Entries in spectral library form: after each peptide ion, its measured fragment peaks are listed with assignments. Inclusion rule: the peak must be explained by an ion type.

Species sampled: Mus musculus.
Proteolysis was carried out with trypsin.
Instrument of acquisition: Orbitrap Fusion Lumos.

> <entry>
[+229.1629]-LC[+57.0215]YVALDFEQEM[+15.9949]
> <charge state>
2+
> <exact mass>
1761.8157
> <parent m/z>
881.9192
  120.081; 79.4% = immonium F
  136.076; 12.7% = immonium Y
  157.134; 7.4% = internal AL-CO
  166.054; 64.3% = y1
  185.129; 6.9% = internal AL
  201.124; 4.8% = internal LD-CO
  229.119; 8.0% = internal LD
  230.114; 4.9% = internal EQ-CO
  230.171; 90.6% = intact tag
  235.108; 22.6% = internal DF-CO
  240.098; 24.7% = internal EQ-H2O
  249.124; 11.6% = internal FE-CO
  258.109; 17.5% = internal EQ
  263.103; 8.3% = internal DF
  277.086; 53.0% = y2-H2O
  277.119; 11.1% = internal FE
  295.097; 7.6% = y2
  300.156; 12.2% = internal ALD
  315.260; 19.4% = a1
  324.102; 5.3% = internal C[+57.0215]Y
  343.255; 42.5% = b1
  405.145; 15.6% = y3-H2O
  406.129; 5.0% = y3-NH3
  475.291; 14.7% = a2
  503.286; 71.7% = b2
  638.355; 45.7% = a3
  666.350; 100.0% = b3
  737.423; 24.8% = a4
  765.418; 84.3% = b4
  836.455; 80.0% = b5
  921.545; 5.8% = a6
  949.538; 10.2% = b6
  1064.565; 60.4% = b7
Certainty: 99%

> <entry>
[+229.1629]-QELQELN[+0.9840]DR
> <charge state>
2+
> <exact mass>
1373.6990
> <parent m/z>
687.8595
  158.093; 8.1% = y1-NH3
  175.119; 69.6% = y1
  230.171; 23.9% = intact tag
  290.146; 100.0% = y2
  330.235; 10.5% = a1
  358.230; 13.3% = b1
  405.174; 14.8% = y3
  487.272; 26.7% = b2
  518.257; 8.8% = y4
  600.356; 18.3% = b3
  728.414; 14.6% = b4
  829.463; 13.3% = a5
  857.458; 14.2% = b5
  1085.570; 9.2% = b7
Certainty: 99%

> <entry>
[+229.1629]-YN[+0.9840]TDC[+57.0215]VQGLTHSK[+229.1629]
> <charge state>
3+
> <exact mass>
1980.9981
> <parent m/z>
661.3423
  133.043; 20.7% = immonium C(cam)
  136.076; 5.1% = immonium Y
  186.088; 4.6% = internal QG
  211.119; 3.9% = internal TH-CO
  221.104; 1.8% = internal TH-H2O
  225.099; 4.2% = internal HS
  228.135; 1.6% = internal VQ
  230.171; 54.0% = intact tag
  232.112; 3.8% = internal C[+57.0215]V-CO
  239.114; 10.1% = internal TH
  254.150; 1.7% = internal GLT-H2O
  260.107; 1.8% = internal C[+57.0215]V
  272.161; 1.9% = internal GLT
  276.066; 3.2% = internal DC[+57.0215]
  291.682; 10.5% = y3-H2O^2+
  300.688; 19.7% = y3^2+
  326.147; 1.9% = internal THS
  342.206; 4.3% = y4-H2O^2+
  351.211; 4.6% = y4^2+
  365.240; 8.1% = a1
  376.277; 35.5% = y1
  377.113; 2.4% = internal TDC[+57.0215]
  393.234; 18.7% = b1
  436.263; 2.1% = y6^2+
  445.298; 5.6% = y2-H2O
  463.309; 100.0% = y2
  491.782; 3.0% = y7-NH3^2+
  508.262; 61.7% = b2
  582.357; 5.6% = y3-H2O
  591.299; 3.7% = b3-H2O
  600.368; 40.6% = y3
  609.310; 12.2% = b3
  683.405; 4.6% = y4-H2O
  701.416; 28.7% = y4
  706.326; 2.3% = b4-H2O
  724.337; 42.3% = b4
  814.500; 3.9% = y5
  853.510; 2.2% = y6-H2O
  856.373; 12.5% = a5
  866.359; 1.7% = b5-H2O
  871.521; 14.9% = y6
  884.368; 37.0% = b5
  955.441; 10.5% = a6
  981.569; 2.1% = y7-H2O
  982.555; 6.0% = y7-NH3
  983.437; 13.3% = b6
  999.580; 2.8% = y7
  1083.498; 2.4% = a7
  1111.494; 7.2% = b7
  1168.515; 12.9% = b8
  1253.604; 2.5% = a9
  1281.599; 2.5% = b9
  1282.602; 2.6% = b9 13C
  1364.636; 1.6% = b10-H2O
  1365.638; 2.2% = b10-H2O 13C
Certainty: 99%